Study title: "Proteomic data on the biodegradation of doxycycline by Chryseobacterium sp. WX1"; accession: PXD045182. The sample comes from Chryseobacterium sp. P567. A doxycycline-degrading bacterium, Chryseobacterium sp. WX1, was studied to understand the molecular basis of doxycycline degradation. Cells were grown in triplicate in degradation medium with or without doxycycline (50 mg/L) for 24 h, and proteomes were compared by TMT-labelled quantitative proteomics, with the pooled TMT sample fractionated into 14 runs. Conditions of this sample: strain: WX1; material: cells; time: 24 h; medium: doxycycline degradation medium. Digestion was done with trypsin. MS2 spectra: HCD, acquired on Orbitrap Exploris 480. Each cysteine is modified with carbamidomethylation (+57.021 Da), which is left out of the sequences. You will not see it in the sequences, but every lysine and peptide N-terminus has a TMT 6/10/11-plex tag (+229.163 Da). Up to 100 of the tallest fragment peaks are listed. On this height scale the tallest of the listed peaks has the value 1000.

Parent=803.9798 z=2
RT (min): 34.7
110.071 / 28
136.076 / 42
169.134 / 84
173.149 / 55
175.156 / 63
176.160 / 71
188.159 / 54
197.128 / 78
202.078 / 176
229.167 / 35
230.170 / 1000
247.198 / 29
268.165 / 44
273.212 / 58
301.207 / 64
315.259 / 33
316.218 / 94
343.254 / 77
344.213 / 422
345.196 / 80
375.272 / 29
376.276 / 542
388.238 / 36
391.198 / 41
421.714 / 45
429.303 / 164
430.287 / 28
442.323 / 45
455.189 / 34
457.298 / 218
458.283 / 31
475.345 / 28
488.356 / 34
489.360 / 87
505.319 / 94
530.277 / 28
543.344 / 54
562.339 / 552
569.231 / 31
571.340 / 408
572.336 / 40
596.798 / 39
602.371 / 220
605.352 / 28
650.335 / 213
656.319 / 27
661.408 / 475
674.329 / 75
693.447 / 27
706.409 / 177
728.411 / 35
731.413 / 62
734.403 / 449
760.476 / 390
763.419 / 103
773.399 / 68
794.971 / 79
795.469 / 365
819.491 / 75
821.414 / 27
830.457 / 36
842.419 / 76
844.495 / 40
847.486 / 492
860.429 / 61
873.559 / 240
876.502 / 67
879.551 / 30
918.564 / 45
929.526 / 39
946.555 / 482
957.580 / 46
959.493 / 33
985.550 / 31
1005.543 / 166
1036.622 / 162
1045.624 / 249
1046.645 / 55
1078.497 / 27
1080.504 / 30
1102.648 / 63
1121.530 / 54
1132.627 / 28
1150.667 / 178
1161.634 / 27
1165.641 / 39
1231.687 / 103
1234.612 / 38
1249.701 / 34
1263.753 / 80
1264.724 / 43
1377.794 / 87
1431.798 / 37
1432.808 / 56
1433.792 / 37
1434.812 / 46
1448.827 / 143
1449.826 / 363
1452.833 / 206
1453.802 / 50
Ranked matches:
  NLNYLVVGEK	secure
PTMs: only the fixed ones; Calculated monoisotopic mass: 1605.9496 Da; Mass error: -2.8 ppm; Bond coverage: 9 of 9; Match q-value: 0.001; Source protein: DNA ligase (ligA, A0AAD1DXY7); Residues: 630-639
Peak assignments: y1 at 376.276 | y2 at 505.319 | y3 at 562.339 | y4 at 661.408 | y5 at 760.476 | y6 at 873.559 | y7 at 1036.622 | y8 at 1150.667 | y9 at 1263.753 | b1 at 344.213 | b2 at 457.298 | b3 at 571.340 | b4 at 734.403 | b5 at 847.486 | b6 at 946.555 | b7 at 1045.624 | b8 at 1102.648 | b9 at 1231.687 | b5-NH3 at 830.457 | b6-NH3 at 929.526 | a1 at 316.218 | a2 at 429.303 | a3 at 543.344 | a4 at 706.409 | a5 at 819.491 | a6 at 918.564 | prec-H2O++ at 794.971 | prec-NH3++ at 795.469 | internal LNY at 391.198 | immonium Y at 136.076 | intact tag at 230.170